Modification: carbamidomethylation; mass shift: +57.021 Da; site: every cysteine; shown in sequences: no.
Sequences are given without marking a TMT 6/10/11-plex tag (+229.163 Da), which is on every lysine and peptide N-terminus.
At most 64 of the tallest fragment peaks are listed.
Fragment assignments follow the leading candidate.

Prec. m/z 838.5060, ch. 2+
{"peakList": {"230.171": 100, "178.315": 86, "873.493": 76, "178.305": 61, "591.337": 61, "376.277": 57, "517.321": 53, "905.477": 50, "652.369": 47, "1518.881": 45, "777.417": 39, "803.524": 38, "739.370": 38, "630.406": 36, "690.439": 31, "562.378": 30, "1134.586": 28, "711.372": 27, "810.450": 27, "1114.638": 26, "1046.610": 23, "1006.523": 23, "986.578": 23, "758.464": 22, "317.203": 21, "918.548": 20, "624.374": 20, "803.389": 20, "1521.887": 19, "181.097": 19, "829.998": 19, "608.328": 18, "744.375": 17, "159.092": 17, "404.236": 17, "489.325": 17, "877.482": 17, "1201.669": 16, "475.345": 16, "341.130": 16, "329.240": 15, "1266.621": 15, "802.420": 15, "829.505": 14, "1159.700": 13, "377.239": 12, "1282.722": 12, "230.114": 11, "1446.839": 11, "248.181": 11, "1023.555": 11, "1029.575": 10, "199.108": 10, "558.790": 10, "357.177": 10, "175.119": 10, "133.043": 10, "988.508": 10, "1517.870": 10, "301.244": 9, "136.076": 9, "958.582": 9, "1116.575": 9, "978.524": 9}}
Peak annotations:
376.277,y1 +K
475.345,y2 +V
562.378,y3 +S
690.439,y4 +Q
803.524,y5 +I
918.548,y6 +D
1046.610,y7 +Q
1159.700,y8 +L
317.203,b1 +S
404.236,b2 +S
517.321,b3 +L
630.406,b4 +L
758.464,b5 +Q
873.493,b6 +D
986.578,b7 +I
1114.638,b8 +Q
1201.669,b9 +S
1029.575,y7-NH3
1282.722,b10-H2O
489.325,a3
958.582,a7
829.505,p-H2O++
829.998,p-NH3++
357.177,int LQD
230.171,intact tag
Peptide call: SSLLQDIQSVK
Est. probability: 99%
Mass error: +3.1 ppm | Share of listed intensity explained: 44% | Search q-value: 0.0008 | Protein: Trifunctional UDP-glucose 4,6-dehydratase/UDP-4-keto-6-deoxy-D-glucose 3,5-epimerase/UDP-4-keto-L-rhamnose-reductase RHM1 (RHM1, Q9SYM5) | Location: 422-432 | Measured neutral mass: 1674.997 Da | Order taken from the database: none

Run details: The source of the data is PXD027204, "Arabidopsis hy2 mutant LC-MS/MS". Source species: Arabidopsis thaliana. The study asks how the phytochromobilin synthase gene HY2 takes part in the salt stress response of Arabidopsis. Seedlings of wild type (Col-4) and the hy2 mutant were treated with 200 mM NaCl or water (mock) for 5 h. Proteins were compared by TMT6-labelled quantitative proteomics with peptide pre-fractionation. The sample: strain: Col-4; material: seedlings; genotype: wild type; medium: half-strength Murashige and Skoog, 1% sucrose, agar; fraction: 5. Protease used: trypsin. The mass spectrometer used was Orbitrap Fusion Lumos, with HCD as the fragmentation method.